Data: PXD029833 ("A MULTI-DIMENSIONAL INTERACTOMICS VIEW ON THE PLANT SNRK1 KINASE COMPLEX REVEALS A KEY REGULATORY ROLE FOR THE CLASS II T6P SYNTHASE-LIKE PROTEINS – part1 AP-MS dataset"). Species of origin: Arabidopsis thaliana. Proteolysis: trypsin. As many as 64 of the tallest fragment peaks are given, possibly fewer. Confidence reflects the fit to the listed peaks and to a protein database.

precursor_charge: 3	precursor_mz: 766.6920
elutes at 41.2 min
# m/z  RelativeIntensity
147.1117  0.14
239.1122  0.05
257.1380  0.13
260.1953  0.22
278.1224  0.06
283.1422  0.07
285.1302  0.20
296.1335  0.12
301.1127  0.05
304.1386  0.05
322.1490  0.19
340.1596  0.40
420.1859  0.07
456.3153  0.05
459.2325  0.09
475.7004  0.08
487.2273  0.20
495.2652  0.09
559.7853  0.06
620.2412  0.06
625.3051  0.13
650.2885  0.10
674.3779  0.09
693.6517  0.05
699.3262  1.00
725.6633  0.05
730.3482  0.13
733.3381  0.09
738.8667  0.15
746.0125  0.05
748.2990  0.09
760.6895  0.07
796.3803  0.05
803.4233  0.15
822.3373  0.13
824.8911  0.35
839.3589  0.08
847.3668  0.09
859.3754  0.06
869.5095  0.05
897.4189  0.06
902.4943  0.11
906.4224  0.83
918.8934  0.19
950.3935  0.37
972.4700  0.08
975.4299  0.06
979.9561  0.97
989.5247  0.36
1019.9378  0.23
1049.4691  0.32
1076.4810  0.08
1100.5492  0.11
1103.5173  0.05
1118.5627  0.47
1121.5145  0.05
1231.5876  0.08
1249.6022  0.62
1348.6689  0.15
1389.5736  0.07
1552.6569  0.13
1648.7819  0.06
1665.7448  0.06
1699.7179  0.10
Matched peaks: {"y17³⁺": 699.3262, "y16²⁺": 979.9561, "y15²⁺": 906.4224, "y10": 1249.6022, "y9": 1118.5627, "b3": 340.1596, "b8": 950.3935, "y8": 989.5247, "y14²⁺": 824.8911, "b9": 1049.4691, "b17²⁺": 1019.9378, "y2": 260.1953, "b4": 487.2273, "b3-H2O": 322.1490, "y6": 803.4233, "y12²⁺": 738.8667, "y11": 1348.6689, "y1": 147.1117, "y12-NH3²⁺": 730.3482, "b7": 822.3373, "y10²⁺": 625.3051, "y7": 902.4943, "y9-H2O": 1100.5492, "b5": 650.2885, "y5": 674.3779, "a4": 459.2325, "y8²⁺": 495.2652, "y10-H2O": 1231.5876, "b8²⁺": 475.7004, "b18²⁺": 1076.4810, "prec-H2O³⁺": 760.6895, "y14": 1648.7819, "y15-H2O²⁺": 897.4189, "y9²⁺": 559.7853, "int GDQ": 301.1127, "y13²⁺": 796.3803, "int TH": 239.1122}
Ranking:
1) TTHFYGDQVMESVEREELK: 0.99
PTMs: none; Chemical formula: C99H152N26O35S; Calculated monoisotopic mass: 2297.0634 Da; Precursor error: -4.0 ppm; Share of listed intensity explained: 80%; Bond coverage: 15 of 18; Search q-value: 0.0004; Precursor neutral mass: 2297.054 Da